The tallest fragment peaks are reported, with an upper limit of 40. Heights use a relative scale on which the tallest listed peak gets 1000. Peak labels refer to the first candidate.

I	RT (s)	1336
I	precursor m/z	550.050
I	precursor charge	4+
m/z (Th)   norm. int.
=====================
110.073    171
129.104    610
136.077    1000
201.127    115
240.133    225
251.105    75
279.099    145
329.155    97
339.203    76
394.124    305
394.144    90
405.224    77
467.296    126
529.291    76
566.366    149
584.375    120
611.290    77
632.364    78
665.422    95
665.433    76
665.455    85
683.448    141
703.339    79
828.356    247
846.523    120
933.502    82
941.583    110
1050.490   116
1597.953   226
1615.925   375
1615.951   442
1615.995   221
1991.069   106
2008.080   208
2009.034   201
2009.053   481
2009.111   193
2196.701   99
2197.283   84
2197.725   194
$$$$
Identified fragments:
m/z 584.375: b5
m/z 683.448: b6
m/z 846.523: b7
m/z 1615.951: b14
m/z 2009.053: b17
m/z 611.290: y11-NH3++
m/z 240.133: b2-H2O
m/z 467.296: b4-H2O
m/z 566.366: b5-H2O
m/z 665.433: b6-H2O
m/z 941.583: b8-H2O
m/z 1597.953: b14-H2O
m/z 1991.069: b17-H2O
m/z 251.105: int(YD-CO)
m/z 279.099: int(YD)
m/z 394.124: int(YDD)
m/z 136.077: imm(Y)
Match: EKKVVVYLQKLDTAYDDLG (confidence 90%)
Mods: none | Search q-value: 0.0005 | Species: Homo sapiens | Residues whose order the peaks leave open: E1-V5, L8-A14, Y15-D17, L18-G19

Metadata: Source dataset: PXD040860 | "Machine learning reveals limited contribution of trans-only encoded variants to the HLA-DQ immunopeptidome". This sample is of Homo sapiens origin. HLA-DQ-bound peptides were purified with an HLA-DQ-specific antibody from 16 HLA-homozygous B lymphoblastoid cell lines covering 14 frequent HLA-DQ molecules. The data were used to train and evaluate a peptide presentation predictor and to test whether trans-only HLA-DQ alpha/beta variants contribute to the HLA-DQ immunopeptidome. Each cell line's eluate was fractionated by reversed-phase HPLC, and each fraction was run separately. Experimental condition: run type: fraction series; strain: IHW09090; material: HLA-homozygous B lymphoblastoid cells; medium: RPMI with 15% fetal bovine serum and sodium pyruvate; extract: HLA-DQ-bound peptides (SPVL3 antibody affinity eluate); fraction: RP-HPLC fraction 24. The peptides were not produced by a protease digestion step. The measurements were made on TripleTOF 5600.